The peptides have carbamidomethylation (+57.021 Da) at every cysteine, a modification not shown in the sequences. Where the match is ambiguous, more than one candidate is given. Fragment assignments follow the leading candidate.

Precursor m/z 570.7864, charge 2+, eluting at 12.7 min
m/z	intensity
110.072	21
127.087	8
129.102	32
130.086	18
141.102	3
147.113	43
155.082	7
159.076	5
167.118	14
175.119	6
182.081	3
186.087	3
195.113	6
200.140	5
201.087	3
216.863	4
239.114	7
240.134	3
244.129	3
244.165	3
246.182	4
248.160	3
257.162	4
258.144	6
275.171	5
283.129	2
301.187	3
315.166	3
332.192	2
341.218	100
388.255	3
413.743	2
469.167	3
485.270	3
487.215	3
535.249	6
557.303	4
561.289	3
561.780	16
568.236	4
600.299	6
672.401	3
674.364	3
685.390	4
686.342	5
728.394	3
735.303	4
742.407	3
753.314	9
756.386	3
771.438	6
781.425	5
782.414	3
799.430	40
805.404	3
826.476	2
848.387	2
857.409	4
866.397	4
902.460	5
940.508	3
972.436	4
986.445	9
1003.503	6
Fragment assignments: y1 +K at 147.113 | y2 +Q at 275.171 | y3 +I at 388.255 | y6 +VGQ at 672.401 | y8 +DD at 902.460 | y9 +T at 1003.503 | b2 +HT at 239.114 | b4 +DD at 469.167 | b5 +V at 568.236 | b7 +GQ at 753.314 | b8 +I at 866.397 | y1-H2O at 129.102 | y1-NH3 at 130.086 | y2-H2O at 257.162 | y2-NH3 at 258.144 | b7-H2O at 735.303 | b8-H2O at 848.387 | precursor-H2O 2+ at 561.780 | immonium H at 110.072
Plausible peptides:
1. HTDDVGQIQK 99%
Molecular formula: C47H77N15O18
Error: +1.0 ppm
Cleavages seen: 7 of 9
Source protein: Pre-rRNA-processing protein PNO1 (A0A0F7STM2)
Position in protein: 127-136
Precursor neutral mass: 1139.558 Da
Order taken from the database: G6-Q7

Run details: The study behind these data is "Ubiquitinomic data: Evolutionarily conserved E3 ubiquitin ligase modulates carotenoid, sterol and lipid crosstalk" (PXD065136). The origin of the sample is Phaffia rhodozyma. Proteins were cut into peptides with trypsin. MS/MS on Q Exactive HF-X, fragmentation by HCD.